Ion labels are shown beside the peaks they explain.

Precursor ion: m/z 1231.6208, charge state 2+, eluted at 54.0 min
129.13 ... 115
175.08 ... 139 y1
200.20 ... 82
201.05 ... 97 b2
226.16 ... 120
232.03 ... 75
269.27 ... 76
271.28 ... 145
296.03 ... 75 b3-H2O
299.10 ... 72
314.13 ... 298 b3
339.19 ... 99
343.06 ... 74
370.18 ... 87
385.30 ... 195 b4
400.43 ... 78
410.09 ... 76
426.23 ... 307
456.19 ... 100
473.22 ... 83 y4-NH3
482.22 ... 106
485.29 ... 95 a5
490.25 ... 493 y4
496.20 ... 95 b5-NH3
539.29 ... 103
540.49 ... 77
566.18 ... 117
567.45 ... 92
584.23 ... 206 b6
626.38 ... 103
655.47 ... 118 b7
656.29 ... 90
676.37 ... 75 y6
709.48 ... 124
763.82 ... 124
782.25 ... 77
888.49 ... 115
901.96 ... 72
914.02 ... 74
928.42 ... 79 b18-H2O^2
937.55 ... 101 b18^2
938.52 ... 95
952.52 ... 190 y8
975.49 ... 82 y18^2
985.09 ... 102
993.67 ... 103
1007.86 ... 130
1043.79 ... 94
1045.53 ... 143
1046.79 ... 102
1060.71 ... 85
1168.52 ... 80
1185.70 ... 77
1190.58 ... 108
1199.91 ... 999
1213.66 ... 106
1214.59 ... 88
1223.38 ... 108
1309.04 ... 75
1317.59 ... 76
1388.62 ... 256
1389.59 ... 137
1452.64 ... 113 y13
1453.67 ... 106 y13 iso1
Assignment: AELAQAALNKPSNSDIYSVPM[Oxidation]AR (high)
Mods: oxidation on M21 | Molecular formula: C105H172N30O36S | Precursor mass error: -0.0 ppm | Share of listed intensity explained: 31% | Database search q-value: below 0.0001 | Protein match: L-lysine-epsilon aminotransferase (lat, I7FH82) | Neutral mass: 2461.227 Da | Order not fixed by the main ion series: A1-E2, L8-K10, P11-D15, I16-Y17, P20-A22

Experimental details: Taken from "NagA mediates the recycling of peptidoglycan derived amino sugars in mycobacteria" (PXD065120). This sample is of Mycolicibacterium smegmatis origin. Conditions of this sample: material: whole cells; medium: Middlebrook 7H9; time: mid-exponential phase (OD600 0.8); genotype: nagA deletion mutant. Protease: trypsin. Run on Orbitrap Fusion. Fragment masses are of low resolution, good to about 0.5 m/z.